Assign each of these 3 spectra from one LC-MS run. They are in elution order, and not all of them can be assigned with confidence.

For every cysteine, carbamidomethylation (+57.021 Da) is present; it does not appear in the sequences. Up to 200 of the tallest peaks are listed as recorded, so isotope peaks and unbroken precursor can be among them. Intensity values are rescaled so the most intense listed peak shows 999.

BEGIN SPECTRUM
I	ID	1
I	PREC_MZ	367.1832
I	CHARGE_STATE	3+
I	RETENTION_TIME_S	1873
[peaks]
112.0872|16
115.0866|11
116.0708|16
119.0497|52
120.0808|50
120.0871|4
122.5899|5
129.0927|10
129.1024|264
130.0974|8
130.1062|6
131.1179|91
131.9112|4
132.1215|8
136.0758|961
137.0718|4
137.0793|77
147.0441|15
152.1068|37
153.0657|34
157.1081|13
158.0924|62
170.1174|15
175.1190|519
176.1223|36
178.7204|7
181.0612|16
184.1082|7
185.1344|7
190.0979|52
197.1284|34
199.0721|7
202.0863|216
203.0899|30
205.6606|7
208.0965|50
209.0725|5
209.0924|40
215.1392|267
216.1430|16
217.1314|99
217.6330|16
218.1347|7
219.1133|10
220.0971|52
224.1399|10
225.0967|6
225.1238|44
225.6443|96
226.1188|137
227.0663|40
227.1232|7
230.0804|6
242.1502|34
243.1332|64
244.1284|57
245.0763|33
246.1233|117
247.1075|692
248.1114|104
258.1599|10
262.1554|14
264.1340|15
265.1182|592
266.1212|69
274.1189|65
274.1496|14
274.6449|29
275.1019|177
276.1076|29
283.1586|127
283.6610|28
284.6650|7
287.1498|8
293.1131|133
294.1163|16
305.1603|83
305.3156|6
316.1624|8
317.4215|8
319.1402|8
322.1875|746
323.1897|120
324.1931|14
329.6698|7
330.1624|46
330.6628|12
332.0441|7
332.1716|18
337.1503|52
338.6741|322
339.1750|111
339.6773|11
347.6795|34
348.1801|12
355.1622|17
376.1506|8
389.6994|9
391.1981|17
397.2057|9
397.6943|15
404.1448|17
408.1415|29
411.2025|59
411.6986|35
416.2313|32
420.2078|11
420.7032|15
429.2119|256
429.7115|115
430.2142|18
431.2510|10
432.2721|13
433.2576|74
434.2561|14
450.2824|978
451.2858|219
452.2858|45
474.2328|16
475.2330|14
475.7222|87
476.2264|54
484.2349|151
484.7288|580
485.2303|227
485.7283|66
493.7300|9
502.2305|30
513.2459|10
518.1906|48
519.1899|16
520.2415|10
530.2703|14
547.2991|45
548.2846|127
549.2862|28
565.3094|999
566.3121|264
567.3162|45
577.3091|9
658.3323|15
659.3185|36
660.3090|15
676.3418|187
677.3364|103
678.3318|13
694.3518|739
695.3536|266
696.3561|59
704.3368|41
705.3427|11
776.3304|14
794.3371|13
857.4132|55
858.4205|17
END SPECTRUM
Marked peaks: 175.1190 -> y1 +R; 322.1875 -> y2 +F; 450.2824 -> y3 +K; 225.6443 -> y3^2; 565.3094 -> y4 +D; 283.1586 -> y4^2; 694.3518 -> y5 +E; 347.6795 -> y5^2; 857.4132 -> y6 +Y; 429.2119 -> y6^2; 493.7300 -> y7^2 +Q(+0.98); 243.1332 -> b2 +LQ(+0.98); 157.1081 -> y1-H2O; 158.0924 -> y1-NH3; 305.1603 -> y2-NH3; 432.2721 -> y3-H2O; 433.2576 -> y3-NH3; 217.1314 -> y3-NH3^2; 547.2991 -> y4-H2O; 548.2846 -> y4-NH3; 274.1496 -> y4-H2O^2; 274.6449 -> y4-NH3^2; 676.3418 -> y5-H2O; 338.6741 -> y5-H2O^2; 420.2078 -> y6-H2O^2; 484.7288 -> y7-H2O^2; 225.1238 -> b2-H2O; 215.1392 -> a2; 227.0663 -> internal-ED-H2O; 244.1284 -> internal-DK; 245.0763 -> internal-ED; 265.1182 -> internal-Q(+0.98)Y-CO; 293.1131 -> internal-Q(+0.98)Y; 391.1981 -> internal-DKF; 408.1415 -> internal-YED; 520.2415 -> internal-EDKF; 112.0872 -> imm. R-NH3; 120.0808 -> imm. F; 136.0758 -> imm. Y; 137.0793 -> imm. Y 13C; 176.1223 -> y1 13C; 216.1430 -> a2 13C; 217.6330 -> y3-NH3^2 13C; 218.1347 -> y3-NH3^2 13C2; 266.1212 -> internal-Q(+0.98)Y-CO 13C; 283.6610 -> y4^2 13C; 294.1163 -> internal-Q(+0.98)Y 13C; 323.1897 -> y2 13C; 324.1931 -> y2 13C2; 339.1750 -> y5-H2O^2 13C; 339.6773 -> y5-H2O^2 13C2; 348.1801 -> y5^2 13C; 429.7115 -> y6^2 13C; 430.2142 -> y6^2 13C2; 451.2858 -> y3 13C; 452.2858 -> y3 13C2; 485.2303 -> y7-H2O^2 13C; 485.7283 -> y7-H2O^2 13C2; 549.2862 -> y4-NH3 13C; 566.3121 -> y4 13C; 567.3162 -> y4 13C2; 695.3536 -> y5 13C; 696.3561 -> y5 13C2; 858.4205 -> y6 13C
Plausible peptides:
1. LQ(+0.98)YEDKFR 80%
2. LQYEDKFR as its M+1 isotope 10%
Species: Homo sapiens

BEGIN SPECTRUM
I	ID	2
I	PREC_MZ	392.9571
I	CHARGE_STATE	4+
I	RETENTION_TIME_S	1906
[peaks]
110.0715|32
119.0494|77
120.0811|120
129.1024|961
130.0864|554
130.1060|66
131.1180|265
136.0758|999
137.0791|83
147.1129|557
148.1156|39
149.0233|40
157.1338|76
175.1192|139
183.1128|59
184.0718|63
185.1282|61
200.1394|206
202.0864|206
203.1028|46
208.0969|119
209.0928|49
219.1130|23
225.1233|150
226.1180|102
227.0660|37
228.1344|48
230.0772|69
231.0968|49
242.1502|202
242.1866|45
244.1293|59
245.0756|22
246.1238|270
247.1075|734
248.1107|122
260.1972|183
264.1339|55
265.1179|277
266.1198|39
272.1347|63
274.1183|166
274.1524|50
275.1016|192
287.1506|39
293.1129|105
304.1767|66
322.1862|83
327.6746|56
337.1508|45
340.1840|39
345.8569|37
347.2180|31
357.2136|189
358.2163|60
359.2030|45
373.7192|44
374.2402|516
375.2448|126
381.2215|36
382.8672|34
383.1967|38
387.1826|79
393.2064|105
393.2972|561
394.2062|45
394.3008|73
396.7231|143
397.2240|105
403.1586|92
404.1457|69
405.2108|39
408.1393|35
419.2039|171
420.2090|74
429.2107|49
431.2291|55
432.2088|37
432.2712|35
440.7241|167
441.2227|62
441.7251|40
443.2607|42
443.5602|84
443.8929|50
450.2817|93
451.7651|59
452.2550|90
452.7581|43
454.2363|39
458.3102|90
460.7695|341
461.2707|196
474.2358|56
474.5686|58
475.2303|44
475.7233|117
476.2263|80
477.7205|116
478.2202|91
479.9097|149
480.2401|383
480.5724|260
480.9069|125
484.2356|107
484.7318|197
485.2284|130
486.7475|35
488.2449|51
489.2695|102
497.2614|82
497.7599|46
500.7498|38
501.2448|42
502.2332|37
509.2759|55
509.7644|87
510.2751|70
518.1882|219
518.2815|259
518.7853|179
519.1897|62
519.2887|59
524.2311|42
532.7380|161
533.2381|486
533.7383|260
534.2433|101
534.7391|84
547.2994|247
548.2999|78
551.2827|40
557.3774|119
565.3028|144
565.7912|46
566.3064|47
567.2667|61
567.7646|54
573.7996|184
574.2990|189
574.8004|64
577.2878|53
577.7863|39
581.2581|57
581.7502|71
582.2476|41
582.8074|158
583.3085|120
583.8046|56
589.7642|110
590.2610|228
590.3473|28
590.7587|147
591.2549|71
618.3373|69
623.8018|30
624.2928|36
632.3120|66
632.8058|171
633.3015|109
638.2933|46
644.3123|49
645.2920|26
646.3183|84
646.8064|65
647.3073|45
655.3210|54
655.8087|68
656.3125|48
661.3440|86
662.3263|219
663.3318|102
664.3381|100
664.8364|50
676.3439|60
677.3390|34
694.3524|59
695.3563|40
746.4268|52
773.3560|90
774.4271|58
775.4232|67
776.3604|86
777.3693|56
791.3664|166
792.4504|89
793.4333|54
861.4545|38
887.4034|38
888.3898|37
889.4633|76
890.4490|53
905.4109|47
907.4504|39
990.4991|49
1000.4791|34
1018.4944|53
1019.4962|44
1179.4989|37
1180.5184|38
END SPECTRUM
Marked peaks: 147.1129 -> y1 +K; 260.1972 -> y2 +L; 374.2402 -> y3 +N; 489.2695 -> y4 +N(+0.98); 396.7231 -> y6^2 +FR; 460.7695 -> y7^2 +K; 518.2815 -> y8^2 +D; 345.8569 -> y8^3; 582.8074 -> y9^2 +E; 242.1502 -> b2 +LQ; 405.2108 -> b3 +Y; 655.3210 -> b10^2; 129.1024 -> y1-H2O; 130.0864 -> y1-NH3; 242.1866 -> y2-H2O; 357.2136 -> y3-NH3; 452.2550 -> y7-NH3^2; 509.2759 -> y8-H2O^2; 509.7644 -> y8-NH3^2; 573.7996 -> y9-H2O^2; 574.2990 -> y9-NH3^2; 225.1233 -> b2-NH3; 646.8064 -> b10-NH3^2; 408.1393 -> internal-YED; 419.2039 -> internal-FRN(+0.98); 432.2712 -> internal-KFR; 547.2994 -> internal-DKFR; 120.0811 -> imm. F; 136.0758 -> imm. Y; 130.1060 -> y1-H2O 13C; 137.0791 -> imm. Y 13C; 148.1156 -> y1 13C; 358.2163 -> y3-NH3 13C; 375.2448 -> y3 13C; 397.2240 -> y6^2 13C; 420.2090 -> internal-FRN(+0.98) 13C; 452.7581 -> y7-NH3^2 13C; 461.2707 -> y7^2 13C; 518.7853 -> y8^2 13C; 519.2887 -> y8^2 13C2; 548.2999 -> internal-DKFR 13C; 574.8004 -> y9-NH3^2 13C; 583.3085 -> y9^2 13C; 583.8046 -> y9^2 13C2; 647.3073 -> b10-NH3^2 13C
Plausible peptides:
1. LQYEDKFRN(+0.98)NLK 75%
2. LQYEDKFRNN(+0.98)LK 20%
Species: Homo sapiens

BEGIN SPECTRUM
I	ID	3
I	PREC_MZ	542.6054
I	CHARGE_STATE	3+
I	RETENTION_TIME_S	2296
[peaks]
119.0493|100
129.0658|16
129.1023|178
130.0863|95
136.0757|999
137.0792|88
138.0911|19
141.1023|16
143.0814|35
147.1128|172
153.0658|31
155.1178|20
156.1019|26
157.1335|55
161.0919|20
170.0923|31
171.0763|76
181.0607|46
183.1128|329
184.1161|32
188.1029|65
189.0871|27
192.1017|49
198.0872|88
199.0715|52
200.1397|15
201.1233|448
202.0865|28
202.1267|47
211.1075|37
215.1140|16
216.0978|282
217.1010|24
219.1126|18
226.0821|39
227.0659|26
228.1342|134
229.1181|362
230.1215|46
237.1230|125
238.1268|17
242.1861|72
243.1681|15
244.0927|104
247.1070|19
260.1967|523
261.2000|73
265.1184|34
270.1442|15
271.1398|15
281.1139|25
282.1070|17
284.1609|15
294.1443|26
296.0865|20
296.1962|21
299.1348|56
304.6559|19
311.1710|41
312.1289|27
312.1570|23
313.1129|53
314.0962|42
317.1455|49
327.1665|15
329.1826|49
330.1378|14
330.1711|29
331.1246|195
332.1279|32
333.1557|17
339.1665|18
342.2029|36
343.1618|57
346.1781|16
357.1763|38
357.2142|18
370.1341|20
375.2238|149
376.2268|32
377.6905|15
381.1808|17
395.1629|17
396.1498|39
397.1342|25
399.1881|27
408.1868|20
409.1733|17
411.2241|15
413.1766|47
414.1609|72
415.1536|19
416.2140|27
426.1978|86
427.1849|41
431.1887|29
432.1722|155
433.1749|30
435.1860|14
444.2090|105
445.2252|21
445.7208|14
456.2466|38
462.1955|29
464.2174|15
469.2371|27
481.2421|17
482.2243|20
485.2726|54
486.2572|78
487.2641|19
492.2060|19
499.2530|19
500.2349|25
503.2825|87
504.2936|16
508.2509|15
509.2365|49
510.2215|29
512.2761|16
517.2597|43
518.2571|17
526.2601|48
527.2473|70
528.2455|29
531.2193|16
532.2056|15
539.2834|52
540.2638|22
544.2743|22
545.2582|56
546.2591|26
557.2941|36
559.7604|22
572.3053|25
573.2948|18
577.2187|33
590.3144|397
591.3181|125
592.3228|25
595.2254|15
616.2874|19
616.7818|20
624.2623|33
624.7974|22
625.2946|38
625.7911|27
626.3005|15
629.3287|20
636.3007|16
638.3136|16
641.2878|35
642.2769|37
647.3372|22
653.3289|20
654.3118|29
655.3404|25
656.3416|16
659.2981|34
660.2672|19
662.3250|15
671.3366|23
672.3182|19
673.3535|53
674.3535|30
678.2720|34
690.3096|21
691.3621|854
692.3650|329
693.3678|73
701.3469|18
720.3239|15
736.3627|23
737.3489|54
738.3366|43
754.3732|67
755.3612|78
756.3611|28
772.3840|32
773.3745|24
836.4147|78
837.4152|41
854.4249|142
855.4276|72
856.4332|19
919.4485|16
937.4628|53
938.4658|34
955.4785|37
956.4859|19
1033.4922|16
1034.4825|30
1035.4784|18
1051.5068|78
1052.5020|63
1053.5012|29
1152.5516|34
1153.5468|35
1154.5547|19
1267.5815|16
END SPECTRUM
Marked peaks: 147.1128 -> y1 +K; 260.1967 -> y2 +L; 375.2238 -> y3 +D; 503.2825 -> y4 +Q; 590.3144 -> y5 +S; 691.3621 -> y6 +T; 854.4249 -> y7 +Y; 955.4785 -> y8 +T; 229.1181 -> b2 +LD; 342.2029 -> b3 +I; 456.2466 -> b4 +N; 557.2941 -> b5 +T; 671.3366 -> b6 +N; 772.3840 -> b7 +T; 129.1023 -> y1-H2O; 130.0863 -> y1-NH3; 242.1861 -> y2-H2O; 243.1681 -> y2-NH3; 357.2142 -> y3-H2O; 485.2726 -> y4-H2O; 486.2572 -> y4-NH3; 572.3053 -> y5-H2O; 673.3535 -> y6-H2O; 836.4147 -> y7-H2O; 937.4628 -> y8-H2O; 469.2371 -> y8-H2O^2; 1051.5068 -> y9-H2O; 526.2601 -> y9-H2O^2; 1152.5516 -> y10-H2O; 1153.5468 -> y10-NH3; 1267.5815 -> y11-NH3; 211.1075 -> b2-H2O; 539.2834 -> b5-H2O; 540.2638 -> b5-NH3; 653.3289 -> b6-H2O; 654.3118 -> b6-NH3; 754.3732 -> b7-H2O; 755.3612 -> b7-NH3; 201.1233 -> a2; 161.0919 -> internal-TS-CO; 171.0763 -> internal-TS-H2O; 188.1029 -> internal-NT-CO; 189.0871 -> internal-TS; 198.0872 -> internal-NT-H2O; 200.1397 -> internal-IN-CO; 216.0978 -> internal-NT; 228.1342 -> internal-IN; 237.1230 -> internal-TY-CO; 244.0927 -> internal-QD; 247.1070 -> internal-TY-H2O; 265.1184 -> internal-TY; 299.1348 -> internal-TNT-H2O; 311.1710 -> internal-INT-H2O; 312.1289 -> internal-NTN-H2O; 313.1129 -> internal-SQD-H2O; 317.1455 -> internal-TNT; 329.1826 -> internal-INT; 330.1378 -> internal-NTN; 331.1246 -> internal-SQD; 343.1618 -> internal-DIN; 357.1763 -> internal-QDL; 431.1887 -> internal-NTNT; 432.1722 -> internal-TSQD; 444.2090 -> internal-DINT; 136.0757 -> imm. Y; 137.0792 -> imm. Y 13C; 202.1267 -> a2 13C; 217.1010 -> internal-NT 13C; 230.1215 -> b2 13C; 238.1268 -> internal-TY-CO 13C; 261.2000 -> y2 13C; 332.1279 -> internal-SQD 13C; 376.2268 -> y3 13C; 433.1749 -> internal-TSQD 13C; 487.2641 -> y4-NH3 13C; 591.3181 -> y5 13C; 592.3228 -> y5 13C2; 674.3535 -> y6-H2O 13C; 692.3650 -> y6 13C; 693.3678 -> y6 13C2; 756.3611 -> b7-NH3 13C; 837.4152 -> y7-H2O 13C; 855.4276 -> y7 13C; 856.4332 -> y7 13C2; 938.4658 -> y8-H2O 13C; 956.4859 -> y8 13C; 1052.5020 -> y9-H2O 13C; 1053.5012 -> y9-H2O 13C2; 1154.5547 -> y10-NH3 13C
Plausible peptides:
1. LDINTNTYTSQDLK 99%
Error: -0.0 ppm
Species: Homo sapiens
Order not shown by the fragments: L1-D2

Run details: The analysed material came from Homo sapiens. The protease here was trypsin. How were the ions fragmented? By HCD.